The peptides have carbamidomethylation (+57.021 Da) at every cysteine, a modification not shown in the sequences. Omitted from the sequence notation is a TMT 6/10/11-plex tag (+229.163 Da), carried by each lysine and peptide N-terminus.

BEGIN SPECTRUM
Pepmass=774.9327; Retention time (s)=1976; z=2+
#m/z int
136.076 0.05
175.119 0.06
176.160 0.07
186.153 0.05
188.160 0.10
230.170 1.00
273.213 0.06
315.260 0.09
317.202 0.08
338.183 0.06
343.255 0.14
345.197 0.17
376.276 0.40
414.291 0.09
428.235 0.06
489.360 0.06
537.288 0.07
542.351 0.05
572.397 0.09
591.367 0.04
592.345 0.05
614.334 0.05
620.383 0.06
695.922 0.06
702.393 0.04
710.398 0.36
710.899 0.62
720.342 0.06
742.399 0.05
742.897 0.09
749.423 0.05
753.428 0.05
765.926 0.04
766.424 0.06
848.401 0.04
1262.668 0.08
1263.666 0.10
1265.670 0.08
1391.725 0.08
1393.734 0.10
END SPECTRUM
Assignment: LAQEEETE[Methyl]K
Match probability: 0.85
Could also be: none
Theoretical neutral mass: 1547.8448 Da | Precursor mass error: +3.9 ppm | Matched intensity: 40% | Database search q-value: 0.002 | From protein: Ankyrin repeat domain-containing protein 2 (Ankrd2, Q9WV06)
Marked peaks: whole tag at 230.170 | a1 at 315.260 | b1 at 343.255 | y1 at 376.276 | b2 at 414.291 | b3 at 542.351 | y3 at 620.383 | y4 at 749.423 | precursor-H2O 2+ at 765.926 | precursor-NH3 2+ at 766.424

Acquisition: Organism of origin: Mus musculus. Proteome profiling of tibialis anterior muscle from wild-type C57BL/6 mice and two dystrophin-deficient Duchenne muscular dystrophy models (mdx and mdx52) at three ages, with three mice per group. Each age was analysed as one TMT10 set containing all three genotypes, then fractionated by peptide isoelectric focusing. Sample conditions: strain: C57BL/6 background; material: tibialis anterior muscle; health: mixed: healthy and Duchenne muscular dystrophy models; time: 16 weeks of age; multiplexed genotypes: wild type, mdx, mdx52 (3 mice each); fraction: IEF fraction 37. The protein sample was treated with trypsin for digestion. Recorded with HCD fragmentation (instrument: Q Exactive).